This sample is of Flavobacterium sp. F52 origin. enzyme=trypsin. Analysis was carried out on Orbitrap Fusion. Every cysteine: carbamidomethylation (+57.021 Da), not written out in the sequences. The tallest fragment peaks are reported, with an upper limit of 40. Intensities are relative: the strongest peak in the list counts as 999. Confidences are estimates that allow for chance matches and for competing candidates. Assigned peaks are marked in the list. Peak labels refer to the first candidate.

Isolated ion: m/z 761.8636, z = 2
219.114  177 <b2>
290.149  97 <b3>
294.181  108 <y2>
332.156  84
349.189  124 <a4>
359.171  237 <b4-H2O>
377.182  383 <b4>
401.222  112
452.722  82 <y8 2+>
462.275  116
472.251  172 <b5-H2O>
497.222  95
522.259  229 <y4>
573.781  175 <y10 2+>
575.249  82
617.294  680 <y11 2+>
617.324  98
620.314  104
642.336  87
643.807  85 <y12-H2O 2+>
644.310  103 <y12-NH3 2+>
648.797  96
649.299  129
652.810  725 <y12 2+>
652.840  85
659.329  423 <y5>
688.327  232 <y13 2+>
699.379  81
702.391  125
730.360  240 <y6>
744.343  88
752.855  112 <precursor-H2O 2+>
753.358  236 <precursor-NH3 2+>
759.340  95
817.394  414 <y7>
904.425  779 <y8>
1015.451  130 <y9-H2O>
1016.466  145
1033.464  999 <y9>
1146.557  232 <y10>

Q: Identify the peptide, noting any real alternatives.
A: FAASIESSAHNNFK
Confidence: 99%

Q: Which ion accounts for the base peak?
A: That's y9 at m/z 1033.464, in other words the last 9 residues (ESSAHNNFK), charge 1+.

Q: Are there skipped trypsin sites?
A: There are none.